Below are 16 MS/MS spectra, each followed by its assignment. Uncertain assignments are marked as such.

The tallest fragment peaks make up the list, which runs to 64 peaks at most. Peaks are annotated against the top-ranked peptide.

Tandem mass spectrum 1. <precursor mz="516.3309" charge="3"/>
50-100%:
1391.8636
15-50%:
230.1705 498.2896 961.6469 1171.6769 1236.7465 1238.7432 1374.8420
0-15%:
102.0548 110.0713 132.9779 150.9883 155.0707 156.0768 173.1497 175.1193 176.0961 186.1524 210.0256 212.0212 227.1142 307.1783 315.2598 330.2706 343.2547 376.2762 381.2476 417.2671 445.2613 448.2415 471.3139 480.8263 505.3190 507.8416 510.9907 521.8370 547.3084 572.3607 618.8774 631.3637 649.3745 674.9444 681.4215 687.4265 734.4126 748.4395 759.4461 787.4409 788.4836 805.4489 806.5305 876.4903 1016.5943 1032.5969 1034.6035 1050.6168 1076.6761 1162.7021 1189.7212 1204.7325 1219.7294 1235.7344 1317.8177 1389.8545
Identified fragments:
m/z 376.28: y1 +K[TMT6plex]
m/z 505.32: y2 +E
m/z 961.65: y4 +K[TMT6plex]V
m/z 1076.68: y5 +D
m/z 1204.73: y6 +Q
m/z 343.25: b1 +[TMT6plex]-L
m/z 471.31: b2 +Q
m/z 521.84: b5^2 +DK[TMT6plex]V
m/z 315.26: a1
m/z 102.05: imm. E
m/z 230.17: whole tag
Best match: [TMT6plex]-LQDK[TMT6plex]VEK[TMT6plex]
Confidence: 70%
Next best: anything else (30%)

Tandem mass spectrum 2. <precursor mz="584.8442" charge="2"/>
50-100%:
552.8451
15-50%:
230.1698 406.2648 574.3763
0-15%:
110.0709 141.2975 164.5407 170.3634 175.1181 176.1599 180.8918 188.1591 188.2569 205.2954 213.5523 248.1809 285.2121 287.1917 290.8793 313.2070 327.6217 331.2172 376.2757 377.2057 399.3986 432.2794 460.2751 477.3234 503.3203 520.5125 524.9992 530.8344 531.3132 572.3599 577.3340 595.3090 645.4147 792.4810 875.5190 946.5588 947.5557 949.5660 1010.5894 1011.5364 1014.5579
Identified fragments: no assignments
Best match: no confident match

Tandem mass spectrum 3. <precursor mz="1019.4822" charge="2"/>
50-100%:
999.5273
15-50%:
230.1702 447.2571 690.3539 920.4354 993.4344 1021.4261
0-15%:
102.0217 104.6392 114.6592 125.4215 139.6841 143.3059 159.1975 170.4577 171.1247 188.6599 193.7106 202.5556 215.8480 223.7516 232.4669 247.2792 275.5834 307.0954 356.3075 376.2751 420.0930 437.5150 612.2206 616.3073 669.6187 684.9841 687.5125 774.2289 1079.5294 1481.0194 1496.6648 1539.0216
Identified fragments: no assignments
Best match: unknown

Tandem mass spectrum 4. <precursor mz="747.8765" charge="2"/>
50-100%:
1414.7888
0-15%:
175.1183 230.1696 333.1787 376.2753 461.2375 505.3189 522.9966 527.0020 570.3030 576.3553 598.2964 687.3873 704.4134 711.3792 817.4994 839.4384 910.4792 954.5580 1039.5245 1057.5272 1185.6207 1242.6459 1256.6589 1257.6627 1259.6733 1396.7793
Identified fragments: no assignments
Best match: unknown

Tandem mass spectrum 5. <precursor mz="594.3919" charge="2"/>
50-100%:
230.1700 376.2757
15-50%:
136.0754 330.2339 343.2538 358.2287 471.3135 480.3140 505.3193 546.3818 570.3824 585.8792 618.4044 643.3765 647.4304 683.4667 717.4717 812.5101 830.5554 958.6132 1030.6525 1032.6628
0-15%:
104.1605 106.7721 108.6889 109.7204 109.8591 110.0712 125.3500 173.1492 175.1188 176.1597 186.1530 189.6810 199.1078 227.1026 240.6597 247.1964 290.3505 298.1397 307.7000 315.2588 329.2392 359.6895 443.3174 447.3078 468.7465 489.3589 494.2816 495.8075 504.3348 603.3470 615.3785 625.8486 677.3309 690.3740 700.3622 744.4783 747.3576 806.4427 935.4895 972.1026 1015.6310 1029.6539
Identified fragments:
m/z 376.28: y1 +K[TMT6plex]
m/z 505.32: y2 +E
m/z 618.40: y3 +L
m/z 717.47: y4 +V
m/z 830.56: y5 +L
m/z 358.23: b2 +[TMT6plex]-GA
m/z 471.31: b3 +L
m/z 570.38: b4 +V
m/z 683.47: b5 +L
m/z 812.51: b6 +E
m/z 330.23: a2
m/z 443.32: a3
m/z 585.88: precursor-NH3^2
m/z 230.17: whole tag
Best match: [TMT6plex]-GALVLEK[TMT6plex]
Confidence: 35%
Next best: [TMT6plex]-GALVIEK[TMT6plex] (35%); anything else (30%)
I/L variants: identical fragment masses.

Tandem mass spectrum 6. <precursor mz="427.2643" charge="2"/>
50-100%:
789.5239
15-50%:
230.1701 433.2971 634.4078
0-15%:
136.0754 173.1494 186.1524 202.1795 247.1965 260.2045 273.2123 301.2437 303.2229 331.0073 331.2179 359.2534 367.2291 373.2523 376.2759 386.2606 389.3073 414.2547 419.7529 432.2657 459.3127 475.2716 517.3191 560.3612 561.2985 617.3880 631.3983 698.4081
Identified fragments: no assignments
Best match: no peptide assigned

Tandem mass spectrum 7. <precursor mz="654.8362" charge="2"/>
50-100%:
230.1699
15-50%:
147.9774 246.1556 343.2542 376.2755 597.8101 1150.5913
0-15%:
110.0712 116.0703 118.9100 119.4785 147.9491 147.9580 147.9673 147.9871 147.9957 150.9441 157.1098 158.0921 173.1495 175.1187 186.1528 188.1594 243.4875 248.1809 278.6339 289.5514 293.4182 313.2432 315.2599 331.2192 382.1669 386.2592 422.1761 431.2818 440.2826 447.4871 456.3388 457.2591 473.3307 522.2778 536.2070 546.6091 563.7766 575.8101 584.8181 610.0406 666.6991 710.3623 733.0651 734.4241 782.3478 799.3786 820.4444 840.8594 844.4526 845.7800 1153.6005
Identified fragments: no assignments
Best match: no peptide assigned

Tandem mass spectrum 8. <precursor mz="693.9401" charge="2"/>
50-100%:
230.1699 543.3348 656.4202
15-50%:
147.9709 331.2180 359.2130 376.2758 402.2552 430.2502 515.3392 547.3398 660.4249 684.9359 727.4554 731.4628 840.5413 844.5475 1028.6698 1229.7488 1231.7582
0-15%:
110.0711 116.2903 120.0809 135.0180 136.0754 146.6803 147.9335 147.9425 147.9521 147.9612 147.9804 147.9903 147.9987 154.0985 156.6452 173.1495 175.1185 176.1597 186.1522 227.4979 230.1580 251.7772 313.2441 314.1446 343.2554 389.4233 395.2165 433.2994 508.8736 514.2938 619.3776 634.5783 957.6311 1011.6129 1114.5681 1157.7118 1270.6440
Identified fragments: no assignments
Best match: not identified

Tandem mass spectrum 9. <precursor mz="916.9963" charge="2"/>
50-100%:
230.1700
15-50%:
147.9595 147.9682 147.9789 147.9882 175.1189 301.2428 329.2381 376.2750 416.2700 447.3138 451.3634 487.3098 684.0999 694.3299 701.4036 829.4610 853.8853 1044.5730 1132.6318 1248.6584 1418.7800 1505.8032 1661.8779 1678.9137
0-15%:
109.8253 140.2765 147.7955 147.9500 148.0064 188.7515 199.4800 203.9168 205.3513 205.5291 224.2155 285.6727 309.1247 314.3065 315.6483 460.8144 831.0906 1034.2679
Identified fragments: no assignments
Best match: unidentified

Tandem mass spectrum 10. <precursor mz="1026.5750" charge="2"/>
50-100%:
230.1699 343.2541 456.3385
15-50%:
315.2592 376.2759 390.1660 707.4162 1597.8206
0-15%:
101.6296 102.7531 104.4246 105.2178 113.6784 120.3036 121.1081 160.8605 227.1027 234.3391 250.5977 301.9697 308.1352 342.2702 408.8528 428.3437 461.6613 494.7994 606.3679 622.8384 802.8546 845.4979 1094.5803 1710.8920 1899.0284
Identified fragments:
m/z 376.28: y1 +K[TMT6plex]
m/z 606.37: y3 +TE
m/z 707.42: y4 +T
m/z 1094.58: y7 +SNW
m/z 343.25: b1 +[TMT6plex]-I
m/z 456.34: b2 +L
m/z 845.50: b5 +PEY
m/z 315.26: a1
m/z 428.34: a2
m/z 227.10: int PE
m/z 390.17: int PEY
m/z 230.17: whole tag
Best match: [TMT6plex]-ILPEYLSNWTTEK[TMT6plex]
Confidence: 95%
Modifications: a TMT 6/10/11-plex tag on the N-terminus and a TMT 6/10/11-plex tag on K13
Share of listed intensity explained: 73%
Protein's organism: Canis lupus
Order not fixed by the main ion series: P3-Y5, S7-W9, T11-E12

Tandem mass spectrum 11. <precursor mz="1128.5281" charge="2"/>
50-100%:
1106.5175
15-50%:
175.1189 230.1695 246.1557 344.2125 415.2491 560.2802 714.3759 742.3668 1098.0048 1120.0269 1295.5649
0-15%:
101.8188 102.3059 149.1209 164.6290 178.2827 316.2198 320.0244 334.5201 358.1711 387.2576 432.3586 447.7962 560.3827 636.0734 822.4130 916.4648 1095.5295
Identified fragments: no assignments
Best match: unassigned

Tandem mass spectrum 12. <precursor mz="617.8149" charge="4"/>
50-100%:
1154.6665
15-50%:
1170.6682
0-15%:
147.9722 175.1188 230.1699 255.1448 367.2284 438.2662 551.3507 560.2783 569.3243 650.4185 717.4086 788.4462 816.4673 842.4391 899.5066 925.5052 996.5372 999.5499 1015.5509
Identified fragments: no assignments
Best match: not identified

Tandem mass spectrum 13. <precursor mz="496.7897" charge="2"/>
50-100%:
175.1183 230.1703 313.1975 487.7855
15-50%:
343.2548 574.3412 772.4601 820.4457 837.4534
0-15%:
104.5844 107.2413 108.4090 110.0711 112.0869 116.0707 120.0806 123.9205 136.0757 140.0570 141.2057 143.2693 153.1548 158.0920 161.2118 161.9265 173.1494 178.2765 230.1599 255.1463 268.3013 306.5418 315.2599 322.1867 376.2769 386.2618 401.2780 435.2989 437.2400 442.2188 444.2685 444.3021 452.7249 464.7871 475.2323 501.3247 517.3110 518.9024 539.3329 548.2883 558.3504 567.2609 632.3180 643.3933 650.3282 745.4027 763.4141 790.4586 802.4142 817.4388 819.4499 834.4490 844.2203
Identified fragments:
m/z 175.12: y1 +R
m/z 322.19: y2 +F
m/z 650.33: y6
m/z 343.25: b1 +[TMT6plex]-L
m/z 517.31: b3 +SS
m/z 574.34: b4 +G
m/z 158.09: y1-NH3
m/z 632.32: y6-H2O
m/z 315.26: a1
m/z 487.79: precursor-H2O^2
m/z 112.09: imm. R-NH3
m/z 120.08: imm. F
m/z 230.17: whole tag
Best match: [TMT6plex]-LSSGPFR
Confidence: 40%
Next best: anything else (60%)

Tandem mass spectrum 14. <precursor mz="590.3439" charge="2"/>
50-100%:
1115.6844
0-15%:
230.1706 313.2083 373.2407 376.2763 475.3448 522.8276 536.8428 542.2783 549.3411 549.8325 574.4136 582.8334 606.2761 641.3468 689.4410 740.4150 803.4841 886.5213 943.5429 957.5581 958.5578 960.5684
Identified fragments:
m/z 376.28: y1 +K[TMT6plex]
m/z 475.34: y2 +V
m/z 803.48: y6
m/z 641.35: b5-CH4SO
m/z 740.42: b6-CH4SO
m/z 230.17: whole tag
Best match: [TMT6plex]-M[Oxidation]SGSPVK[TMT6plex]
Confidence: 75%
Next best: anything else (25%)

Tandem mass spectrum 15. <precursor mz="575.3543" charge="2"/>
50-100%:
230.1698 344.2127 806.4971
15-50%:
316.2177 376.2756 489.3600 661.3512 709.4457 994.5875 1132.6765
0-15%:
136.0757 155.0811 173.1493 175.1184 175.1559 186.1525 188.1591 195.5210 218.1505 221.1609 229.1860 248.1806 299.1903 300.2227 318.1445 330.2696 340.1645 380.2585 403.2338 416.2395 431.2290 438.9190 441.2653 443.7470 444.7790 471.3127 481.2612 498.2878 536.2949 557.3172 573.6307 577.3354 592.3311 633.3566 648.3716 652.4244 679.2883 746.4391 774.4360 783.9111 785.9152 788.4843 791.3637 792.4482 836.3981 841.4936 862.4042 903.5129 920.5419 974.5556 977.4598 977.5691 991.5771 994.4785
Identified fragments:
m/z 376.28: y1 +K[TMT6plex]
m/z 489.36: y2 +I
m/z 652.42: y3 +Y
m/z 709.45: y4 +G
m/z 806.50: y5 +P
m/z 344.21: b2 +[TMT6plex]-GG
m/z 441.27: b3 +P
m/z 498.29: b4 +G
m/z 661.35: b5 +Y
m/z 774.44: b6 +I
m/z 316.22: a2
m/z 633.36: a5
m/z 746.44: a6
m/z 155.08: int GP
m/z 318.14: int PGY
m/z 431.23: int PGYI
m/z 136.08: imm. Y
m/z 230.17: whole tag
Best match: [TMT6plex]-GGPGYIK[TMT6plex]
Confidence: 20%
Next best: [TMT6plex]-GGPGIYK[TMT6plex] (5%); anything else (75%)
These differ by one swap of neighbours.

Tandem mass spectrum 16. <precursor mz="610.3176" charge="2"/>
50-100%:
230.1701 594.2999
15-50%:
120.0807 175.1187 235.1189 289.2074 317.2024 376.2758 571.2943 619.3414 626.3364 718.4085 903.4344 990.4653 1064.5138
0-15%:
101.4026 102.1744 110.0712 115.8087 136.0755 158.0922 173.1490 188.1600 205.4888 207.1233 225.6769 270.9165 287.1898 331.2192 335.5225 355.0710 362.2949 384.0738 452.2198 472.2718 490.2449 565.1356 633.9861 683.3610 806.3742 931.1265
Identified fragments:
m/z 175.12: y1 +R
m/z 594.30: y5
m/z 806.37: y7 +PD
m/z 903.43: y8 +P
m/z 452.22: y8^2
m/z 317.20: b1 +[TMT6plex]-S
m/z 626.34: b4 +PPD
m/z 683.36: b5 +G
m/z 158.09: y1-NH3
m/z 289.21: a1
m/z 120.08: imm. F
m/z 230.17: whole tag
Best match: [TMT6plex]-SPPDGQSFR
Confidence: 75%
Next best: anything else (25%)

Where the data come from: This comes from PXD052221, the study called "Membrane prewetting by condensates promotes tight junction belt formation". The origin of the sample is Canis lupus familiaris. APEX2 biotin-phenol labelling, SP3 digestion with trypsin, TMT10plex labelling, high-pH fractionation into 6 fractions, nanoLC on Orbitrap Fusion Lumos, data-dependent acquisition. Digestion of the proteins employed trypsin. The peptides were measured on Orbitrap Fusion Lumos.